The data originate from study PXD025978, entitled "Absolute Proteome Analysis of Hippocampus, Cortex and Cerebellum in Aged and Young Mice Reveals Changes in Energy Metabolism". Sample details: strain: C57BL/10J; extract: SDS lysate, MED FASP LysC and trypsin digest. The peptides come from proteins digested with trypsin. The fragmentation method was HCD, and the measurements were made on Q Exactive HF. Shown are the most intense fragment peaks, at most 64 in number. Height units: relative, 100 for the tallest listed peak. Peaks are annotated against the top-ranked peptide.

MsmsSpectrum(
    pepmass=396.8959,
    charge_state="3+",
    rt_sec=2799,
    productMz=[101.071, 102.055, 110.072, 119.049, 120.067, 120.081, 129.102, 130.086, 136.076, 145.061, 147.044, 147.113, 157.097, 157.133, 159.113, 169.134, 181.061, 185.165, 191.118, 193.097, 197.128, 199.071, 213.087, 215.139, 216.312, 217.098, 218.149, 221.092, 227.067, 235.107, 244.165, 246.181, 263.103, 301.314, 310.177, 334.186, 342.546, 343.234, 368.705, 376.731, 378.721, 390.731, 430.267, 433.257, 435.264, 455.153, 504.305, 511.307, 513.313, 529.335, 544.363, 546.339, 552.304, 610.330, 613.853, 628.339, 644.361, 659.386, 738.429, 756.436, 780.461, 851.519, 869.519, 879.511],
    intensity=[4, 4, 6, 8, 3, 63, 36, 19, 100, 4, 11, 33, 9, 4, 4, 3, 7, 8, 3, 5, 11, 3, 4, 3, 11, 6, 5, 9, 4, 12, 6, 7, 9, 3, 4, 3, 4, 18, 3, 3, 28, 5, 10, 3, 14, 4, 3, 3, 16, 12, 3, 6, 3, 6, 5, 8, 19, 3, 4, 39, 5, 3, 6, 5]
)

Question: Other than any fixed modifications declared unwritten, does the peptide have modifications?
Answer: No modifications to list.

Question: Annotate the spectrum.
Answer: y1-H2O (129.10); y1-NH3 (130.09); imm. Y (136.08); y1 (147.11); int(GV) (157.10); a2 (193.10); int(PD) (213.09); y2 (218.15); b2 (221.09); y7^2 (378.72); y8^2 (435.26); y10-H2O^2 (504.31); y10^2 (513.31); int(PDRGIA) (610.33); y6 (659.39); y7-H2O (738.43); y7 (756.44); y8 (869.52)

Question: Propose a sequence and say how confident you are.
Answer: YGVLPDRGIAK
Confidence: 99%

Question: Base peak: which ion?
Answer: m/z 136.076 is identified as imm. Y, representing the immonium ion of tyrosine.

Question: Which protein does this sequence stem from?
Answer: Immunoglobulin-binding protein 1 (Igbp1, Q61249), residues 278 to 288.

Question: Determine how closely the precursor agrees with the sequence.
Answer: Theoretical m/z 396.8960; mass error -0.3 ppm.

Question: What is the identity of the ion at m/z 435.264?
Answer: m/z 435.264, ion y8^2, the last 8 residues (LPDRGIAK), charge 2+.